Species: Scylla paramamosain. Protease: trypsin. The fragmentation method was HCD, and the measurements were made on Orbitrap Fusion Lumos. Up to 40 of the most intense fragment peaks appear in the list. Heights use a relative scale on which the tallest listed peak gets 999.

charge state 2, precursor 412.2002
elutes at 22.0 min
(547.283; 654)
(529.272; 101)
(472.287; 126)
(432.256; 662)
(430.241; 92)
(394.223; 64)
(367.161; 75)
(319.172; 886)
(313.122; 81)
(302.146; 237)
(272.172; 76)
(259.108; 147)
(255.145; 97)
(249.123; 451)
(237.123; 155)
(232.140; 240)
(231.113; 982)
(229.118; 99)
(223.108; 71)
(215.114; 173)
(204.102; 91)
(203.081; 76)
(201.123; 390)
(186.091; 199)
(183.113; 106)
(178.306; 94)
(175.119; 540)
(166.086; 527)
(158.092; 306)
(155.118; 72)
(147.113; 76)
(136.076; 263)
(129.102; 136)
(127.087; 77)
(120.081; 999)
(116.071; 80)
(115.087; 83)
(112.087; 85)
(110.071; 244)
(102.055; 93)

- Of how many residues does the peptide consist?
  The peptide has 7 residues.

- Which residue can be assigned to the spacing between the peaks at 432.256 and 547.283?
  Spacing 115.027 -> aspartate (D), residue mass 115.027.

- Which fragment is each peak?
  102.055: a1+
112.087: imm. R-NH3
120.081: imm. F
158.092: y1-NH3+
175.119: y1+
183.113: int. LS-H2O
201.123: int. LS
215.114: y2-NH3+
229.118: int. DL
232.140: y2+
249.123: a2+
259.108: b2-H2O+
302.146: y3-NH3+
319.172: y3+
432.256: y4+
529.272: y5-H2O+
547.283: y5+

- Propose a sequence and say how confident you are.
  EFDLSGR
Confidence: almost certain, 99%

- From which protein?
  Discoidal lipoprotein and beta-glucan binding protein (A0A7T1ND56), residues 3396 to 3402 (other genes whose proteins hold it: 2).

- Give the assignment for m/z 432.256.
  m/z: 432.256 | Ion: y4+ | Description: the last 4 residues (LSGR), charge 1+